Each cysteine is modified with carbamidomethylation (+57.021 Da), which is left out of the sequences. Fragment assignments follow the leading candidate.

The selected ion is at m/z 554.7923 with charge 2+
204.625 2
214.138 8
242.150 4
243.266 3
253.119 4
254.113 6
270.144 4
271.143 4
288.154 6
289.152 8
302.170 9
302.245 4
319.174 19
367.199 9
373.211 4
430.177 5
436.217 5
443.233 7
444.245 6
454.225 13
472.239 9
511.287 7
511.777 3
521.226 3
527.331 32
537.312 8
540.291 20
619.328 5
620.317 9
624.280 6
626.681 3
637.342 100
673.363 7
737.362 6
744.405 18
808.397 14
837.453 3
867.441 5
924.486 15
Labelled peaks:
- 443.23: y4
- 540.29: y5
- 637.34: y6
- 319.17: y6^2
- 837.45: y7
- 924.49: y8
- 472.24: b4
- 620.32: y6-NH3
- 254.11: b3-H2O
- 454.23: b4-H2O
- 444.25: a4
- 270.14: internal SK(lac)-H2O
- 288.15: internal SK(lac)
Peptide call: SPSK(lac)PPGPNR
Confidence: good, 90%
PTMs: lactylation on K4; Error: +2.5 ppm; Matched intensity: 54%; Backbone bonds with an ion: 5 of 9; Protein's organism: Homo sapiens; Precursor neutral mass: 1107.570 Da; Order not shown by the fragments: S1-P2, G7-R10

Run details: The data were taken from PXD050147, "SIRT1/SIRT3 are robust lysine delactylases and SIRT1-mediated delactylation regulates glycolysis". The biological source of the sample is Homo sapiens. The sample: strain: HepG2; material: cells; health: hepatoblastoma; genotype: wild type; extract: lysine lactylation peptide enrichment (pan anti-Kla). Peptides were produced with trypsin as the protease. Fragmentation: HCD; instrument: Q Exactive HF.